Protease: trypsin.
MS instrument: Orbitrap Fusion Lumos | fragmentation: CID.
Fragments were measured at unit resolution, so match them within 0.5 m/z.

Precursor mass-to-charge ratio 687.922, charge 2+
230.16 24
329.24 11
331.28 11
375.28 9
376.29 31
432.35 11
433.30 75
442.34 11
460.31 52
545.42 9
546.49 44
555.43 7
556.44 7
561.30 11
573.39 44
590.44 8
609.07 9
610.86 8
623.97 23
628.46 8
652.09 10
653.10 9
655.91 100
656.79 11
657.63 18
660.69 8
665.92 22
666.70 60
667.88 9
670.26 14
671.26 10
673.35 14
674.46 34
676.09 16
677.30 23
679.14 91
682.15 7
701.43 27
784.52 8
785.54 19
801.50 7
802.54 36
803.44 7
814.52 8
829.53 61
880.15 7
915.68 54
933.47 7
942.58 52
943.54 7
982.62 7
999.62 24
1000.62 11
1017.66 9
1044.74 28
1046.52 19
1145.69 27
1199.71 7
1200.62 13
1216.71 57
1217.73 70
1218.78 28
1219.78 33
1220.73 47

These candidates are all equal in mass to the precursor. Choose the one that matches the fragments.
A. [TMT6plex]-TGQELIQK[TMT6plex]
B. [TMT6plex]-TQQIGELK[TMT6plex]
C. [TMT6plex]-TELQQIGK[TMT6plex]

Result: C, [TMT6plex]-TELQQIGK[TMT6plex]. Count the b and y ions that match: 4 for A, 4 for B and 14 for C.

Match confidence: high, 99%
Fragment ions: 331.28 = b1, 376.29 = y1, 432.35 = a2, 433.30 = y2, 442.34 = b2-H2O, 460.31 = b2, 545.42 = a3, 546.49 = y3, 555.43 = b3-H2O, 556.44 = b3-NH3, 573.39 = b3, 674.46 = y4, 679.14 = p-H2O²⁺, 701.43 = b4, 784.52 = y5-H2O, 785.54 = y5-NH3, 801.50 = a5, 802.54 = y5, 803.44 = y5 M+1, 829.53 = b5, 915.68 = y6, 942.58 = b6, 943.54 = b6 M+1, 982.62 = b7-NH3, 999.62 = b7, 1000.62 = b7 M+1, 1044.74 = y7